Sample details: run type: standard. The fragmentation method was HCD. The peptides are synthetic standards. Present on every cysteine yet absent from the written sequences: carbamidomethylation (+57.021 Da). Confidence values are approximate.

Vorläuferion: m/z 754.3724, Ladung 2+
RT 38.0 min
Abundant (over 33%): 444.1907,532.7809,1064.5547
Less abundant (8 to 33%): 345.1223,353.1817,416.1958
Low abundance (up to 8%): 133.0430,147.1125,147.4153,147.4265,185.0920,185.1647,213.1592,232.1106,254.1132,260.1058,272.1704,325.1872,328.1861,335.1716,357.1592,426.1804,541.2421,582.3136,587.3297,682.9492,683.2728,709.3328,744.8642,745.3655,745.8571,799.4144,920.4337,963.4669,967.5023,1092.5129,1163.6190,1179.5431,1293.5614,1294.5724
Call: SPCVPPAPDMALPR (prob. 0.99)
Modifications: only the fixed ones | Cleavages seen: 7 of 13 | Order taken from the database: S1-P2, P6-A7, P8-D9, M10-L12, P13-R14
Assigned peaks:
* 272.1704 = y2
* 587.3297 = y5
* 799.4144 = y7
* 967.5023 = y9
* 1064.5547 = y10
* 532.7809 = y10++
* 1163.6190 = y11
* 582.3136 = y11++
* 185.0920 = b2
* 345.1223 = b3
* 444.1907 = b4
* 541.2421 = b5
* 709.3328 = b7
* 426.1804 = b4-H2O
* 416.1958 = a4
* 745.3655 = p-H2O++
* 745.8571 = p-NH3++
* 232.1106 = internal-CV-CO
* 260.1058 = internal-CV
* 357.1592 = internal-PCV
* 133.0430 = Imm-C(cam)